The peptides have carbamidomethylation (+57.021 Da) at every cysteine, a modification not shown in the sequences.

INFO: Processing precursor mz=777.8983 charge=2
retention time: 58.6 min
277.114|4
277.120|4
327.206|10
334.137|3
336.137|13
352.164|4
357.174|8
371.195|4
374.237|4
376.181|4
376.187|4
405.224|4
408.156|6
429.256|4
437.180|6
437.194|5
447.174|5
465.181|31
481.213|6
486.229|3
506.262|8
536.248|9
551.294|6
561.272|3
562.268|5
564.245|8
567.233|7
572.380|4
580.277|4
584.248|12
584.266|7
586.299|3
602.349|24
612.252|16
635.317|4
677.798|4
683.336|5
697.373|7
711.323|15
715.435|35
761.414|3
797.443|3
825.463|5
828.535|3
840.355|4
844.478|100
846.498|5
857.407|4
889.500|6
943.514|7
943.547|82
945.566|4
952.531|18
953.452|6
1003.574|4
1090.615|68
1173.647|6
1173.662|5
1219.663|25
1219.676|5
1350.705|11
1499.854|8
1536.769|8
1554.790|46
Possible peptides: {"FGMEFVELNELVK": "very strong"}
Modifications: none | Elemental formula: C72H111N15O21S | Theoretical neutral mass: 1553.7800 Da | Mass error: +1.3 ppm | Intensity explained: 66% | Backbone bonds with an ion: 7 of 12 | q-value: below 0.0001 | Neutral mass: 1553.782 Da | Order not fixed by the main ion series: F1-G2, N9-K13
Interpreted peaks: 602.35 is y5, 715.44 is y6, 844.48 is y7, 943.55 is y8, 1090.62 is y9, 1219.66 is y10, 1350.71 is y11, 336.14 is b3, 465.18 is b4, 612.25 is b5, 711.32 is b6, 840.36 is b7, 953.45 is b8, 447.17 is b4-H2O, 1554.79 is parent, 277.12 is int. EF, 357.17 is int. ELN, 376.19 is int. EFV, 408.16 is int. MEF
Likely interfering peptide: NLVTGAYLVNITDEAGKVVLNK (3+), giving 327.21 is b3, 374.24 is y3, 572.38 is y5, 828.54 is y8, 1173.65 is y11, 1499.85 is y14

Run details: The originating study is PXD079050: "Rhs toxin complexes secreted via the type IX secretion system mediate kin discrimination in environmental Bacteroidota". The sample analysed here came from Chryseobacterium nematophagum. Sample conditions: material: culture supernatant (secreted proteins); genotype: wild type; time: overnight culture; extract: TCA precipitation. The proteins were cleaved with trypsin. Note that the instrument was timsTOF HT.